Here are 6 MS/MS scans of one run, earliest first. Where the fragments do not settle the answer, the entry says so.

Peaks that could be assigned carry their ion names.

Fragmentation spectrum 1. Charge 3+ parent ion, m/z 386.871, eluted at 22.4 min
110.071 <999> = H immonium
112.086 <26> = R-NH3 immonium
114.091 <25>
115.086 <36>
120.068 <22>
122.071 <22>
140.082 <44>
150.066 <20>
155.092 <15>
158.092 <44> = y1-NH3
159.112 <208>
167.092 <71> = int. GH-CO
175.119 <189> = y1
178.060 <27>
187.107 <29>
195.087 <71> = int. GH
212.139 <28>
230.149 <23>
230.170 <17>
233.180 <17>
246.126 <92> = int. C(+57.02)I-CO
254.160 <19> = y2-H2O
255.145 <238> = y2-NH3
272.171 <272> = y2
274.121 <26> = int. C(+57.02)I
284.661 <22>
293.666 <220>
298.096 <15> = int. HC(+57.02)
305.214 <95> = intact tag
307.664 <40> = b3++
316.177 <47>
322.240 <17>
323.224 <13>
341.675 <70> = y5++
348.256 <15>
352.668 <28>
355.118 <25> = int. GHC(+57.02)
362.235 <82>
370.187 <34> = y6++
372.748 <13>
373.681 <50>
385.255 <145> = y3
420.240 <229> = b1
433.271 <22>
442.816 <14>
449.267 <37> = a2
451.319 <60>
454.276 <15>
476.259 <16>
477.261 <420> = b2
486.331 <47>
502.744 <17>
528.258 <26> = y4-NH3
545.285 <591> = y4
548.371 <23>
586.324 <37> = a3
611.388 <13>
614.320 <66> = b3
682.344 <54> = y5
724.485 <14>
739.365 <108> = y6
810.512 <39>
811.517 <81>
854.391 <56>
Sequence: (+304.21)-N(+0.98)GHC(+57.02)IPR
Reliability: 0.99
Theoretical neutral mass: 1157.5936 Da

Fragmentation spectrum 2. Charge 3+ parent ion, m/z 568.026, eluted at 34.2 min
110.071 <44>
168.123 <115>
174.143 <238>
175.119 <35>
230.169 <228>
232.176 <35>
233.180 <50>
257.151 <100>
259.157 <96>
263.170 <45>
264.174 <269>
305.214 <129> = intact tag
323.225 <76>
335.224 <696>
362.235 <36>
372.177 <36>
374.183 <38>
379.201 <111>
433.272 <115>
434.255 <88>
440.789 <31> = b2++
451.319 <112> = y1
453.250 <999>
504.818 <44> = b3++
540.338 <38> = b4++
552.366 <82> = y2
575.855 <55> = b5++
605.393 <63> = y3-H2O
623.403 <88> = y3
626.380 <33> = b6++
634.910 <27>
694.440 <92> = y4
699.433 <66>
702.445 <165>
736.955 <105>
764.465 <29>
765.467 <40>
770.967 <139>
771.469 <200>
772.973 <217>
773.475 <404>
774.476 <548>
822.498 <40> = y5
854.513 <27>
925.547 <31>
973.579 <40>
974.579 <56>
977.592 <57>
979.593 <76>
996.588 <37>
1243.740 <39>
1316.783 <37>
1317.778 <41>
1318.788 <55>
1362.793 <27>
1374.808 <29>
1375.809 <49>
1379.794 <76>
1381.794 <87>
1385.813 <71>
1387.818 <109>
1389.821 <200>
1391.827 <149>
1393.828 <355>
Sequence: (+304.21)-E(+14.02)K(+304.21)QAATK(+304.21)
Reliability: 0.40
Competing matches: none of these (0.60)

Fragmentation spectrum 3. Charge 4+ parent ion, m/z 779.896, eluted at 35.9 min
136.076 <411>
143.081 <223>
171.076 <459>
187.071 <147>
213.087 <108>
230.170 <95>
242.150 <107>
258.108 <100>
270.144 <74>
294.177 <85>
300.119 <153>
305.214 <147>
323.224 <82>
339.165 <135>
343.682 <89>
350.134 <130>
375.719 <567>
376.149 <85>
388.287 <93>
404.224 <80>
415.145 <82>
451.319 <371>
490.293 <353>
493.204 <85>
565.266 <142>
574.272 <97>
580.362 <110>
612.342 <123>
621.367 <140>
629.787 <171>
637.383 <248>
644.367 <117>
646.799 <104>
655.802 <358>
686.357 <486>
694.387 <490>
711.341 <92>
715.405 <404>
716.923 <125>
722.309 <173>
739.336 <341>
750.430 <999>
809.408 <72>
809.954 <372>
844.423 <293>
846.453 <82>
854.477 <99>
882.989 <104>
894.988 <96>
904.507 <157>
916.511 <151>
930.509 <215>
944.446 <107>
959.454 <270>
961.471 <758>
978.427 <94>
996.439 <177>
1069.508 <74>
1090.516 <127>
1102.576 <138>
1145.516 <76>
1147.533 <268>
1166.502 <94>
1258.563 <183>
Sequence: no confident match

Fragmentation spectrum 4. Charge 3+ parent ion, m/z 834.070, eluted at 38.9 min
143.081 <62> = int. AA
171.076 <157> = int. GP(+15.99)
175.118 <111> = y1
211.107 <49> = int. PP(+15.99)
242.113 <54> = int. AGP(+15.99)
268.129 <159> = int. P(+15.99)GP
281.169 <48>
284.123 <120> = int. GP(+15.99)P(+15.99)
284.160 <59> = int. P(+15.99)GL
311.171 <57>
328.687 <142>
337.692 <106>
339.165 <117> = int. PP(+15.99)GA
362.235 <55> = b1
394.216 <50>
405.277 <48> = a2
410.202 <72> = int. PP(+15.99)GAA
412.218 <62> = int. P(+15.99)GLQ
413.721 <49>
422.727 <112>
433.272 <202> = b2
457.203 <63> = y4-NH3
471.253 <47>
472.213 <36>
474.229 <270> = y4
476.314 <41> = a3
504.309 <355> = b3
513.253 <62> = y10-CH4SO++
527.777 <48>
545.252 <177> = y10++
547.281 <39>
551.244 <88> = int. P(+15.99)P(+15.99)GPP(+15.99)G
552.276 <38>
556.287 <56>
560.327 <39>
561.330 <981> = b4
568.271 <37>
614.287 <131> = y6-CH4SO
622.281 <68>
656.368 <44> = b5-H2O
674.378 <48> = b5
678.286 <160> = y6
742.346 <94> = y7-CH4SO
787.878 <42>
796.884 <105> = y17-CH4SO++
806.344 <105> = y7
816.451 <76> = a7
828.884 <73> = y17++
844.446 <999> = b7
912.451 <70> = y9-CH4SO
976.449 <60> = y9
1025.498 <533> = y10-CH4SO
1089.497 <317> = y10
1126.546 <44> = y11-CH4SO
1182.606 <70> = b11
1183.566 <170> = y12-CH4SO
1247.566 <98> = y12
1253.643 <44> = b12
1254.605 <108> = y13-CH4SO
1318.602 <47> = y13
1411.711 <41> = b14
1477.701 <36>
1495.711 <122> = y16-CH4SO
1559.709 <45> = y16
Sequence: (+304.21)-GAAGP(+15.99)P(+15.99)GPP(+15.99)GAAGTP(+15.99)GLQGM(+15.99)P(+15.99)GER
Reliability: 0.75
Competing matches: none of these (0.25)

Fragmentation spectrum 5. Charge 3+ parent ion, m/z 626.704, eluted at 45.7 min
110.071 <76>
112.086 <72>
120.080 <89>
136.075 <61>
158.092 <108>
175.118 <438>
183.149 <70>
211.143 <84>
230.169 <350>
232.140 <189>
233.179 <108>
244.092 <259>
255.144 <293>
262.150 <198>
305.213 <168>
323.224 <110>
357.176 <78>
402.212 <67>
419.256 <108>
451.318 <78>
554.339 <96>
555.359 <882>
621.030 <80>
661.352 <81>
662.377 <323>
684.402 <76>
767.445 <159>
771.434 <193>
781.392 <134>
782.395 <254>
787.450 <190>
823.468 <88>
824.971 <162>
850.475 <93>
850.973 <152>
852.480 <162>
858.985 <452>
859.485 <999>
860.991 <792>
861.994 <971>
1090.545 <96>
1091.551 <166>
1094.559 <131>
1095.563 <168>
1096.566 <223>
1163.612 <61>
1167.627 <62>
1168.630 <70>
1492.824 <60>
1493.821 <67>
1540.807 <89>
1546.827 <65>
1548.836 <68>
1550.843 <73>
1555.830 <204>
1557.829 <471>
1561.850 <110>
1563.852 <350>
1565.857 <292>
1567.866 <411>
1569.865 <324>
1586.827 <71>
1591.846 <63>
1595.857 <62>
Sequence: none found

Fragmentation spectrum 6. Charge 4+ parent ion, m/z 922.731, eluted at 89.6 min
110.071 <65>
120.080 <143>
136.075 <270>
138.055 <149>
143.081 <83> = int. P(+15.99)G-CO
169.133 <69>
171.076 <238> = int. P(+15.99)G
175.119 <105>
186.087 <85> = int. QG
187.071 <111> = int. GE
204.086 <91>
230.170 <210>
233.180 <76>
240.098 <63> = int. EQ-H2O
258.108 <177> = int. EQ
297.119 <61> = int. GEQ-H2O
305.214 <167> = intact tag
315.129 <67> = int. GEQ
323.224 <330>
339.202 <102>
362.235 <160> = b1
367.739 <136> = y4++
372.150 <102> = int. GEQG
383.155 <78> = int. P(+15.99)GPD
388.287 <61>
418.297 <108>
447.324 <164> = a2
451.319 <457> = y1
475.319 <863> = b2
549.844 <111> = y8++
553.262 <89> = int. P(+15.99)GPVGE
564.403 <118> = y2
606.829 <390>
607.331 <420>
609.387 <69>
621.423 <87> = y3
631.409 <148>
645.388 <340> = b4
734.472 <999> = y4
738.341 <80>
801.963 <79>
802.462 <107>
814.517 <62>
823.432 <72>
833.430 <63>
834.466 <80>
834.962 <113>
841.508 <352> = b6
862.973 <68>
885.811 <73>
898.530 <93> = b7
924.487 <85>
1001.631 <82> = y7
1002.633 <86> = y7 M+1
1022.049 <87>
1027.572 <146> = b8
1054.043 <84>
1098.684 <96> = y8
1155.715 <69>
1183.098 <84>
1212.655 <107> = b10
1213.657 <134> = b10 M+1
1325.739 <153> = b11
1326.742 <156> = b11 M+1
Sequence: (+304.21)-GIP(+15.99)GPVGEQGLP(+15.99)GSP(+15.99)GPDGPP(+15.99)GPM(+15.99)GPPGLP(+15.99)GLK(+304.21)
Reliability: 0.15
Competing matches: (+304.21)-GIP(+15.99)GPVGEQGLP(+15.99)GSP(+15.99)GPDGP(+15.99)P(+15.99)GPMGPPGLP(+15.99)GLK(+304.21) (0.05); (+304.21)-GIP(+15.99)GPVGEQGLP(+15.99)GSP(+15.99)GP(+15.99)DGPP(+15.99)GPMGPPGLP(+15.99)GLK(+304.21) (0.05); (+304.21)-GIP(+15.99)GPVGEQGLP(+15.99)GSP(+15.99)GPDGPP(+15.99)GP(+15.99)MGPPGLP(+15.99)GLK(+304.21) (0.05); none of these (0.70)

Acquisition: Species of origin: Homo sapiens. Proteolytic enzyme: trypsin. Recorded with HCD fragmentation (instrument: Orbitrap Exploris 480).